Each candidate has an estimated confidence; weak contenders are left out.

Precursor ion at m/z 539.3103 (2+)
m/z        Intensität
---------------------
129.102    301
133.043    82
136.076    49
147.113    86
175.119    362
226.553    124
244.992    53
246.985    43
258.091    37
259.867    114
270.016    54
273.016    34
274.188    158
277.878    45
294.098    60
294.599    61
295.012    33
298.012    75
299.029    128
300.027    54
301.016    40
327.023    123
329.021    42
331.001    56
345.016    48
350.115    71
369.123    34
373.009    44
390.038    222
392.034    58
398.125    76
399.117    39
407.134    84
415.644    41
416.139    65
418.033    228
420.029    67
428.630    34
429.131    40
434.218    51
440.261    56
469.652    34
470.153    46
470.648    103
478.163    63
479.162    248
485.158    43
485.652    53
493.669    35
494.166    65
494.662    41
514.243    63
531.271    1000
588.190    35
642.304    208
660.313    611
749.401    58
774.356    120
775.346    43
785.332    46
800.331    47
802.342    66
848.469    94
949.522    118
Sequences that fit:
- KTVEASTTLK, 90%
Error: -1.6 ppm; Protein match: TIGR00153 family protein (CBS1_06250, A0ABX5QSA0); Observed mass: 1076.606 Da
Assignments: {"129.102": "y1-H2O", "147.113": "y1", "749.401": "y7", "848.469": "y8", "949.522": "y9"}

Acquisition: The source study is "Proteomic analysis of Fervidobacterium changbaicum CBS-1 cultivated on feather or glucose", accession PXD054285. Species sampled: Fervidobacterium changbaicum. Sample details: strain: CBS-1; genome: CP026721. The peptides come from proteins digested with trypsin. Measured on Orbitrap Exploris 480.